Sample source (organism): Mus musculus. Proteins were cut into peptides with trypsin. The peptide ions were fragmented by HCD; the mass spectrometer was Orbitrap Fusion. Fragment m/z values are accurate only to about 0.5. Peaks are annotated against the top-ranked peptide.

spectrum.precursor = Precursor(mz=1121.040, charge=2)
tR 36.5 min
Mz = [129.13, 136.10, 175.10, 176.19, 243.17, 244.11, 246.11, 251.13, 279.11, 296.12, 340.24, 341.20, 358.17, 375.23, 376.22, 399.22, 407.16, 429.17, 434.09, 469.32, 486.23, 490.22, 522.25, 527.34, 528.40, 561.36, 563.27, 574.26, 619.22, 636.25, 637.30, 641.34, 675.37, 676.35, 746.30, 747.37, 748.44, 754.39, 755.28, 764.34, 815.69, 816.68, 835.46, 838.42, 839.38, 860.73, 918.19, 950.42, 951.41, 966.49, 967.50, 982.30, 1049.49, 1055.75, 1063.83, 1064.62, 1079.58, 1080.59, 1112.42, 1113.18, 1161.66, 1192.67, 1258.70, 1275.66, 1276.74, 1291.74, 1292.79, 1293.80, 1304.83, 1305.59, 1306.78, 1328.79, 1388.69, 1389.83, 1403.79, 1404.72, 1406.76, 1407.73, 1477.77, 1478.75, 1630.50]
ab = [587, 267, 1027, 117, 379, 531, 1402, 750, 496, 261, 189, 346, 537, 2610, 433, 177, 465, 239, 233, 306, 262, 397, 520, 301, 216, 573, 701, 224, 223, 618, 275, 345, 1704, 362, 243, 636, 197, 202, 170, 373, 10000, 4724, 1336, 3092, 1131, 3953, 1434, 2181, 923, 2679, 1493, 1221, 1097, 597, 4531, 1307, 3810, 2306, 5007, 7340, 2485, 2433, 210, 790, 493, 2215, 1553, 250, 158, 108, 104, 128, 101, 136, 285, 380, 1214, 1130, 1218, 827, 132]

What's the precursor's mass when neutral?
2240.065 Da, where the mass equals 2 times (m/z − 1.00728).

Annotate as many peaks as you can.
prec-H2O++	1112.42
y18++	1063.83
y15++	860.73
y9+	1079.58
y7+	838.42
y8+	966.49
y3+	375.23
y10+	1192.67
y9+ M+1	1080.59
y11+	1291.74
b8+	950.42
y6+	675.37
y11+ M+1	1292.79
y8+ M+1	967.50
y16++	918.19
y2+	246.11
b7+	835.46
y17++	982.30
y13+	1477.77
y12+	1406.76
y7+ M+1	839.38
y12+ M+1	1407.73
b9+	1049.49
y1+	175.10
b8+ M+1	951.41
y13+ M+1	1478.75
b11+	1275.66
a2+	251.13
b6-NH3+	747.37
b5+	636.25
y5+	561.36
y3-NH3+	358.17
b4+	522.25
b2+	279.11
b11+ M+1	1276.74
b3+	407.16
y3+ M+1	376.22
y4+	490.22
b6+	764.34
y6+ M+1	676.35
b12+	1403.79
b5+ M+1	637.30
immonium Y	136.10
b6-H2O+	746.30
b5-NH3+	619.22
b11-NH3+	1258.70
b6-NH3+ M+1	748.44

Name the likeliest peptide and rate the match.
DYQDNKADVILKYNADEAR (confidence 99%)

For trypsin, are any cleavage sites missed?
Missed after K6 and K12; count 2.

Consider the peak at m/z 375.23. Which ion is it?
m/z 375.23: y3+, the last 3 residues (EAR), charge 1+.